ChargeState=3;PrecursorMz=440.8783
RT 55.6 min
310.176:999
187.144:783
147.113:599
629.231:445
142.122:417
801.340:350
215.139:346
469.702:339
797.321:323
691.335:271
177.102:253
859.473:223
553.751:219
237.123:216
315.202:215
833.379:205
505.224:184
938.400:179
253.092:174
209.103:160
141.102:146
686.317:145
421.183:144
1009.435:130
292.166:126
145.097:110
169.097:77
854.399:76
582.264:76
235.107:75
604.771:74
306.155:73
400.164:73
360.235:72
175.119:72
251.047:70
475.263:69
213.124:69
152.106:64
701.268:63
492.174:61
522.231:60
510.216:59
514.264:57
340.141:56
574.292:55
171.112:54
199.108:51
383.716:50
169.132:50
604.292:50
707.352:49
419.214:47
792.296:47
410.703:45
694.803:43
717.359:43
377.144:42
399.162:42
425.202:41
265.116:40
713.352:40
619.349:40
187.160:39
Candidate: ITPAHDFNDYK
Est. probability: 0.99
Chemical formula: C60H85N15O19
Calculated monoisotopic mass: 1319.6146 Da
Explained intensity: 56%
Bonds covered: 8 of 10
Protein match: Valine--tRNA ligase (valS, Q6MQK8)
Position in protein: 277-287
Order taken from the database: I1-T2, F7-N8
Explained peaks: 141.102 [PA-CO internal] | 147.113 [y1] | 169.097 [PA internal] | 171.112 [TP-CO internal] | 187.144 [a2] | 199.108 [TP internal] | 209.103 [AH internal] | 215.139 [b2] | 253.092 [HD internal] | 292.166 [y2-H2O] | 306.155 [PAH internal] | 310.176 [y2] | 377.144 [DFN internal] | 400.164 [HDF internal] | 421.183 [PAHD internal] | 425.202 [y3] | 469.702 [y7(2+)] | 492.174 [DFND internal] | 505.224 [y8(2+)] | 553.751 [y9(2+)] | 686.317 [y5] | 801.340 [y6] | 938.400 [y7] | 1009.435 [y8]

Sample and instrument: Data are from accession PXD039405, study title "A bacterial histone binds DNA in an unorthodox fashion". Proteins were subjected to digestion with trypsin. The data were collected using HCD fragmentation.